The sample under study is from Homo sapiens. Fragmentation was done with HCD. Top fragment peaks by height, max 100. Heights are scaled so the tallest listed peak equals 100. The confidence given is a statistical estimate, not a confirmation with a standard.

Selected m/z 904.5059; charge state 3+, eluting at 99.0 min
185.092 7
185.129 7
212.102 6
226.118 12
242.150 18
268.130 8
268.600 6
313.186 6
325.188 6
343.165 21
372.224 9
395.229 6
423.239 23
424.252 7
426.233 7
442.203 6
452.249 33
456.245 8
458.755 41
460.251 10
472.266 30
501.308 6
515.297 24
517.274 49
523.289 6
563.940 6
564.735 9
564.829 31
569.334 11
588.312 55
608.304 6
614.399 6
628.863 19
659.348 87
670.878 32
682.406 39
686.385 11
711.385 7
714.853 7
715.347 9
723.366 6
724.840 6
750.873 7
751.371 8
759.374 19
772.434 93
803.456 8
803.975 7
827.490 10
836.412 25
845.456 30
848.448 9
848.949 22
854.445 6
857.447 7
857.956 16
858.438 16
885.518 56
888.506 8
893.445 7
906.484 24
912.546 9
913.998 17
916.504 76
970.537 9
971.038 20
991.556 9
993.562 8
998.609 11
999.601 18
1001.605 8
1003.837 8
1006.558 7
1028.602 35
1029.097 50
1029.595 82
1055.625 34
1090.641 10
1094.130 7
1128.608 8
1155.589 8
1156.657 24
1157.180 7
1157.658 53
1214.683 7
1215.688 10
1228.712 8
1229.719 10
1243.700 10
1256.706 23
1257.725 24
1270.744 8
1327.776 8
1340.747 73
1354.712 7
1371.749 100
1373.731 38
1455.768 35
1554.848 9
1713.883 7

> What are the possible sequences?
RAPFPLYALQVDPSTGLLIAAGGGGAAK (0.90)

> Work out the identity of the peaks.
460.25: y6
517.27: y7
588.31: y8
659.35: y9
772.43: y10
885.52: y11
998.61: y12
1055.63: y13
1156.66: y14
1243.70: y15
1340.75: y16
670.88: y16++
1455.77: y17
1554.85: y18
472.27: b4
682.41: b6
845.46: b7
423.24: b7++
916.50: b8
458.76: b8++
1029.60: b9
515.30: b9++
1157.66: b10
1256.71: b11
628.86: b11++
1371.75: b12
686.39: b12++
1713.88: b16
857.45: b16++
914.00: b17++
970.54: b18++
1006.56: y22-H2O++
1354.71: b12-NH3
848.45: b16-H2O++
848.95: b16-NH3++
888.51: a8
185.09: internal-PS
185.13: internal-AL
242.15: internal-LQ
313.19: internal-ALQ
456.25: internal-LQVD
569.33: internal-PSTGLL
971.04: b18++ M+1

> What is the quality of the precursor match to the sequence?
Error +5.6 ppm vs. calculated m/z 904.5008.